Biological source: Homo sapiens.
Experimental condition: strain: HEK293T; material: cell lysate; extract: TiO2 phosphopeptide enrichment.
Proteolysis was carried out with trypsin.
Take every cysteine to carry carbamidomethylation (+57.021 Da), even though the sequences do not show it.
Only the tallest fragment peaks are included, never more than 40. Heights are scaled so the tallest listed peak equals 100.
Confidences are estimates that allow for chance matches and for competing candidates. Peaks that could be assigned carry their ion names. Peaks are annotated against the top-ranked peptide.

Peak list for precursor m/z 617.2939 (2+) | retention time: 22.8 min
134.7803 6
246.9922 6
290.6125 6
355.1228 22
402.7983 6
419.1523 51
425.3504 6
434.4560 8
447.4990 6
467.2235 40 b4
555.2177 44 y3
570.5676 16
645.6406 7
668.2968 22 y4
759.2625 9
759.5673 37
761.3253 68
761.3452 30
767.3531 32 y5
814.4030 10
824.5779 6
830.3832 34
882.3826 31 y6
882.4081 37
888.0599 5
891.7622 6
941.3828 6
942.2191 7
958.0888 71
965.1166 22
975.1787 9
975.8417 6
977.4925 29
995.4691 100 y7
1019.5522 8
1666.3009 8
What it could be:
  THIDVIHY[Phospho]R (99%)
Formula: C52H81N16O17P; Monoisotopic mass: 1232.5703 Da; Share of listed intensity explained: 33%; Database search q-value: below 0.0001; Source protein: DNA replication licensing factor MCM4 (MCM4, P33991); Residues: 414-422; Taxon: Homo sapiens; Neutral mass: 1232.573 Da; Stretches of unproven order: T1-H2, H7-R9